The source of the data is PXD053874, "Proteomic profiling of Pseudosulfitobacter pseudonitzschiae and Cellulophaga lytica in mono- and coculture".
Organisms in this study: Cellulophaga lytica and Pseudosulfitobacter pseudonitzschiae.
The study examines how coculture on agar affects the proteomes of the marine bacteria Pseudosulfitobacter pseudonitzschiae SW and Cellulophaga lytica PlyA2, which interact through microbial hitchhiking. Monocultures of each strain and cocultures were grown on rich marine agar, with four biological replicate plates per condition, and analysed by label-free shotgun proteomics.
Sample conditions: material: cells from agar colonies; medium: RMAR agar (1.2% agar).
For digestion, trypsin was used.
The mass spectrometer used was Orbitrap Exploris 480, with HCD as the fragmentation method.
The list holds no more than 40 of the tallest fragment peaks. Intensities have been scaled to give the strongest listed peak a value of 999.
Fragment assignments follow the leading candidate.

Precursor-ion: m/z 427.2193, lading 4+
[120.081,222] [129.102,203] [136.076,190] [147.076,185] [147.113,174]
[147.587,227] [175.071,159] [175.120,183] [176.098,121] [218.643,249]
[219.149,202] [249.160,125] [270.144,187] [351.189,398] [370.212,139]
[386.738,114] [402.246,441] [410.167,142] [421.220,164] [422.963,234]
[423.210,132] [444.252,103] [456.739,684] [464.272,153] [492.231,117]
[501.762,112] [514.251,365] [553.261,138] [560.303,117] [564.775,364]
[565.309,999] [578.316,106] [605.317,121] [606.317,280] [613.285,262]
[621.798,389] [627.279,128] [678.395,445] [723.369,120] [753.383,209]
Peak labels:
- 175.120: y1
- 421.220: y6(2+)
- 456.739: y7(2+)
- 514.251: y8(2+)
- 564.775: y9(2+)
- 621.798: y10(2+)
- 147.587: b2(2+)
- 351.189: b3
- 176.098: b3(2+)
- 464.272: b4
- 578.316: b5
- 613.285: y10-17(2+)
- 560.303: b5-18
- 422.963: precursor-17(4+)
- 120.081: Imm-F
- 423.210: precursor-17(4+) isotope
First choice: RHGLNTDASFRFER
Assignment confidence: high, 99%
Modified residues: none | Formula: C73H112N26O22 | Bond coverage: 8 of 13 | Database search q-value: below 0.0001 | Protein: Phenylalanine--tRNA ligase beta subunit (pheT, F0R9Z1)